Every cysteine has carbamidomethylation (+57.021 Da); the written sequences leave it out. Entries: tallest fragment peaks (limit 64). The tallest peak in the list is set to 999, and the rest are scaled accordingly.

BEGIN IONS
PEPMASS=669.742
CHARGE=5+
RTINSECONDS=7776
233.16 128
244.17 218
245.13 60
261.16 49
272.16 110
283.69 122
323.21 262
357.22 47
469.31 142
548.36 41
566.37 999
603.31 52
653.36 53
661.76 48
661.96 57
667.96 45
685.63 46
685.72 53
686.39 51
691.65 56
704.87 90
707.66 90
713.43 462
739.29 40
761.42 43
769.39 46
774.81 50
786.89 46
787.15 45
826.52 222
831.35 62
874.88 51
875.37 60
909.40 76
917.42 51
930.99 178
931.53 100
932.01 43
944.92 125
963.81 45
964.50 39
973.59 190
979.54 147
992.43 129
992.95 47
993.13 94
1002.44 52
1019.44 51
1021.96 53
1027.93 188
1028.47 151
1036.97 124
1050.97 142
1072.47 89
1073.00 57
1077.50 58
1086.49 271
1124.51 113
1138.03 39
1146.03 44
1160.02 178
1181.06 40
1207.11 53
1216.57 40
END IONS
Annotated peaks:
244.17 y2
469.31 y4
566.37 y5
283.69 y5++
713.43 y6
357.22 y6++
826.52 y7
973.59 y8
930.99 y17++
979.54 y18++
653.36 y18+++
685.72 y19+++
1207.11 y22++
963.81 y26+++
272.16 b3
874.88 b16++
233.16 internal-FI-CO
245.13 internal-FP
261.16 internal-FI
323.21 internal-PPK
Sequences that fit: {"TVAPSTCSKPTCPPPELLGGPSVFIFPPKPK with a potassium ion in place of a proton (+37.956 Da); the site is not settled": 0.40}

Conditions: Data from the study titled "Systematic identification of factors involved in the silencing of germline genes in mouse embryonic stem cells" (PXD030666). Sample species: Mus musculus. Sample conditions: material: embryonic stem cells; genotype: Usp7 knockout; treatment: anti-USP7 immunoprecipitation; extract: USP7 immunoprecipitate. The sample was digested using trypsin. Mass spectrometer used: Q Exactive Plus.